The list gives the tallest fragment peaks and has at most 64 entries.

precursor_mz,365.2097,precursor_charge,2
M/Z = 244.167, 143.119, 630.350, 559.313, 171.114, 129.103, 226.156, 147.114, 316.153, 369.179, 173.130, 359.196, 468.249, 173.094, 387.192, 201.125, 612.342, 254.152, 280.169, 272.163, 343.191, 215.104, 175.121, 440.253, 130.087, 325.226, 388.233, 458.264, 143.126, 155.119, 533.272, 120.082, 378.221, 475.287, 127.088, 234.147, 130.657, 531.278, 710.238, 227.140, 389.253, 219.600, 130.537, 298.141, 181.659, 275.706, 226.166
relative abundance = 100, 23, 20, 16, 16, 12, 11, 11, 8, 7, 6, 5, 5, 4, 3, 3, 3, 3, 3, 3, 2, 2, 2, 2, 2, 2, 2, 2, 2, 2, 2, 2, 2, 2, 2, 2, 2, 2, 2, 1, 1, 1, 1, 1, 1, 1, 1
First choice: VATVDPK
P(correct): 99%
Chemical formula: C32H56N8O11
Theoretical neutral mass: 728.4069 Da
Mass error: -2.7 ppm
Share of listed intensity explained: 86%
Cleavages seen: 6 of 6
Observed mass: 728.405 Da
Order taken from the database: none
Fragment annotation:
129.103 y1-H2O
130.087 y1-NH3
143.119 a2
147.114 y1
171.114 b2
173.094 int AT
173.130 int TV-CO
201.125 int TV
215.104 int VD
226.156 y2-H2O
227.140 y2-NH3
244.167 y2
254.152 b3-H2O
272.163 b3
298.141 int TVD-H2O
316.153 int TVD
359.196 y3
387.192 int ATVD
440.253 y4-H2O
458.264 y4
468.249 b5-H2O
559.313 y5
612.342 y6-H2O
630.350 y6

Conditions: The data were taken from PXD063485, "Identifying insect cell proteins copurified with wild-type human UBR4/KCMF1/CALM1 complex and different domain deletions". The sample was prepared from Trichoplusia ni. Sample details: strain: High Five cells; material: purified recombinant human UBR4/KCMF1/CALM1 complex with copurified insect proteins; extract: HisTrap affinity and size-exclusion purification. The digesting enzyme was trypsin. Acquired on Orbitrap Exploris 480 with HCD.